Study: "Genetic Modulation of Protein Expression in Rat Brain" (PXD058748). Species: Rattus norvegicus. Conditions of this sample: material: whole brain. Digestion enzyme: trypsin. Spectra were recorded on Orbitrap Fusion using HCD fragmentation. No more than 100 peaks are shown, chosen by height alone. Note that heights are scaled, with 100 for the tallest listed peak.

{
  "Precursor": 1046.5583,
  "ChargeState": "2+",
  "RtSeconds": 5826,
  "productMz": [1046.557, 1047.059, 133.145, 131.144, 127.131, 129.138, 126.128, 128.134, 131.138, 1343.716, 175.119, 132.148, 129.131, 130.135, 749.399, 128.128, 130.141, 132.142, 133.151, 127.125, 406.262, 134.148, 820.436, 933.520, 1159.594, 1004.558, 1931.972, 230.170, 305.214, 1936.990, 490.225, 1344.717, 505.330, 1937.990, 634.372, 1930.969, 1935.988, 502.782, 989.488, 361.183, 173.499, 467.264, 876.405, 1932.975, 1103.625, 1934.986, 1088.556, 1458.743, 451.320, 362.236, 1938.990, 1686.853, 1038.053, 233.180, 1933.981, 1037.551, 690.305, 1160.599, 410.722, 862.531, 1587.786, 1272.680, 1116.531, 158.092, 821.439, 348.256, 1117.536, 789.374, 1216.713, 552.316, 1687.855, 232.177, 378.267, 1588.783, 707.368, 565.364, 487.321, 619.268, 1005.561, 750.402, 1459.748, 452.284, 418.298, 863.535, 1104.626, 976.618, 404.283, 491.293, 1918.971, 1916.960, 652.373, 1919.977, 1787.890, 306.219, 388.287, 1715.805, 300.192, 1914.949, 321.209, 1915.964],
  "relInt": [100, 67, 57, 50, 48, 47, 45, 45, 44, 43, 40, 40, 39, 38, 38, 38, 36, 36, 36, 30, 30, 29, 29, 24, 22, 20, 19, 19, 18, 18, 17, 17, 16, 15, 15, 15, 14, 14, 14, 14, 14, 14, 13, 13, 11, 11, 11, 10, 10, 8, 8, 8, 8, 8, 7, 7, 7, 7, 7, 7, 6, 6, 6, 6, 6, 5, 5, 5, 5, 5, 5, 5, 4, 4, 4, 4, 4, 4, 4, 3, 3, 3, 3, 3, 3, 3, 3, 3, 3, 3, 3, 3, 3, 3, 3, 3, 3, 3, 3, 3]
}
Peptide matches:
1. [TMTpro]-TVEDAIAVLSVAEEADR	very strong, 99%
Calculated monoisotopic mass: 2091.1020 Da
Explained intensity: 82%
Source protein: Uncharacterized protein RGD1310931_predicted (Ccdc124, A6K9Y9)
Taxon: Rattus norvegicus
Neutral mass: 2091.102 Da
Residues the ladder does not order: A15-D16
Fragment assignments: reporter ion (126.128), reporter ion (127.125), reporter ion (127.131), reporter ion (128.128), reporter ion (128.134), reporter ion (129.131), reporter ion (129.138), reporter ion (130.135), reporter ion (130.141), reporter ion (131.138), reporter ion (131.144), reporter ion (132.142), reporter ion (132.148), reporter ion (133.145), reporter ion (133.151), reporter ion (134.148), y1-NH3 (158.092), y1 (175.119), int(VLS) (300.192), intact tag (305.214), intact tag+i (306.219), y3 (361.183), a1 (378.267), b1 (406.262), b2-H2O (487.321), y4 (490.225), b2 (505.330), y5 (619.268), b3 (634.372), y6 (690.305), b4 (749.399), b4+i (750.402), y7 (789.374), b5 (820.436), b5+i (821.439), y8 (876.405), b6 (933.520), y9 (989.488), b7 (1004.558), b7+i (1005.561), parent-H2O²⁺ (1037.551), parent-H2O²⁺+i (1038.053), parent²⁺ (1046.557), parent²⁺+i (1047.059), y10 (1088.556), b8 (1103.625), b8+i (1104.626), y11 (1159.594), y11+i (1160.599), b9 (1216.713), y12 (1272.680), y13 (1343.716), y13+i (1344.717), y14 (1458.743), y14+i (1459.748), y15 (1587.786), y15+i (1588.783), y16 (1686.853), y16+i (1687.855)